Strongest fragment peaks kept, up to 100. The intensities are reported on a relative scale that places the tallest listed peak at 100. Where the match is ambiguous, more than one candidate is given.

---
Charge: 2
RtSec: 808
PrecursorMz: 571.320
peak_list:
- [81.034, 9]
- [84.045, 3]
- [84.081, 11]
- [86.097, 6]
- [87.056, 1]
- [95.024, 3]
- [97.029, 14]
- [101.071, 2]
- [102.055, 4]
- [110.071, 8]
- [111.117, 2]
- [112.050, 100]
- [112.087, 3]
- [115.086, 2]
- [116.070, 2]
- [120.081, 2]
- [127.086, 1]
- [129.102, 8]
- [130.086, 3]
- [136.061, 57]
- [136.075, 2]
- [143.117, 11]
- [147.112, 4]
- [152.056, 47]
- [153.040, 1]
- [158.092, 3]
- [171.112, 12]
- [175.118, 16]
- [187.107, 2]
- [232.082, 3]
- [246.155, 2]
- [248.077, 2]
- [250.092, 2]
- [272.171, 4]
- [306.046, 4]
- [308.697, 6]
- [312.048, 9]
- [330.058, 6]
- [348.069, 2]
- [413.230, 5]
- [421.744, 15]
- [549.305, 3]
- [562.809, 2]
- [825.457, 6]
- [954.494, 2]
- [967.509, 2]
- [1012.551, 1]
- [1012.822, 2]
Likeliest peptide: AVEPERITAR
Chance of being right: 0.99
Elemental formula: C48H84N16O16
Monoisotopic mass: 1140.6251 Da
Cleavages seen: 5 of 9
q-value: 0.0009
From protein: Large ribosomal subunit protein uL16 (rplP, B8H4E1)
Residues: 36-45
Measured neutral mass: 1140.625 Da
Residues whose order the peaks leave open: A1-V2, P4-E5, R6-T8
Annotated peaks:
y1: 175.12
y2: 246.16
y5^2: 308.70
y7^2: 421.74
b2: 171.11
b9: 967.51
y1-NH3: 158.09
y7-NH3: 825.46
y7-NH3^2: 413.23
y8-NH3: 954.49
a2: 143.12
p-NH3^2: 562.81
immonium E-H2O: 84.05
immonium L/I: 86.10
immonium E: 102.06
immonium R-NH3: 112.09

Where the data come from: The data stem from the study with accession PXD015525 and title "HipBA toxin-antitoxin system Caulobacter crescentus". The specimen is from Caulobacter vibrioides NA1000. Recorded for this sample: strain: NA1000; material: cells; genotype: wild type; time: exponential phase; medium: PYE; extract: SCX fraction, IMAC phosphopeptide enrichment. Peptides were produced with trypsin as the protease. The fragmentation method was HCD, and the measurements were made on Q Exactive.